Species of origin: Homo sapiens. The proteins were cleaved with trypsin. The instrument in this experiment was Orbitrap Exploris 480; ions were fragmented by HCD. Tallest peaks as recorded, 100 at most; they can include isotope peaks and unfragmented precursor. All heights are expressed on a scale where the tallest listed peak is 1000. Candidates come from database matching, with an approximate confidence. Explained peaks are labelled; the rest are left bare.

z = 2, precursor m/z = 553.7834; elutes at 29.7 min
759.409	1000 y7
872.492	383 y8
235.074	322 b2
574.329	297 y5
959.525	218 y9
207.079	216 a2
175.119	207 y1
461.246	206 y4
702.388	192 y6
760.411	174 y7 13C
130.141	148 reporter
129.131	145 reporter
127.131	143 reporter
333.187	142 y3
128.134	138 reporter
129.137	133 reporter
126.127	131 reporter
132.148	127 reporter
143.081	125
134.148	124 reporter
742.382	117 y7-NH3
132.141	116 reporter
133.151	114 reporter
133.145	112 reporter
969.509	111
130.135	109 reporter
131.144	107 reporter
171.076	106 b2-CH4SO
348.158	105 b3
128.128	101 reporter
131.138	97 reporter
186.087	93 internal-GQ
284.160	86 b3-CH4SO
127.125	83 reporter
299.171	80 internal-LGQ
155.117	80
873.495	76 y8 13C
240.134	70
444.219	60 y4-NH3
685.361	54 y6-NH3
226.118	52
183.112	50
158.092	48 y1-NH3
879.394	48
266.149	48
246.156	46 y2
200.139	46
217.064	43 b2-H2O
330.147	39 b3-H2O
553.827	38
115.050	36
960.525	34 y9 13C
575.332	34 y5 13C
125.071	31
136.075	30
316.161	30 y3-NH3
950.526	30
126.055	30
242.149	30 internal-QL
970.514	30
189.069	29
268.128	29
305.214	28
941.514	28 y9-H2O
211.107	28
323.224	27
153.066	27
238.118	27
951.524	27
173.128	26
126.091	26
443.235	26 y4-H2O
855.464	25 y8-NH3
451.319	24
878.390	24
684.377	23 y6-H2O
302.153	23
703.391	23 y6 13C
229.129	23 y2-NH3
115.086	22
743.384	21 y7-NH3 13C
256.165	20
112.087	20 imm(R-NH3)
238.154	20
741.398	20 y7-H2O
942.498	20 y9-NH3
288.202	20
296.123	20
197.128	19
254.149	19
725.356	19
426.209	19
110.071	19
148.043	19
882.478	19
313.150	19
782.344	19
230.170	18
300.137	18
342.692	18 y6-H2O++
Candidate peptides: {"M(+15.99)SLGQLQSAR": "99%"}
Mods: oxidation on M1
Calculated mass: 1105.5550 Da
Explained intensity: 81%
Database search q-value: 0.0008
Organism: Homo sapiens
Order not shown by the fragments: none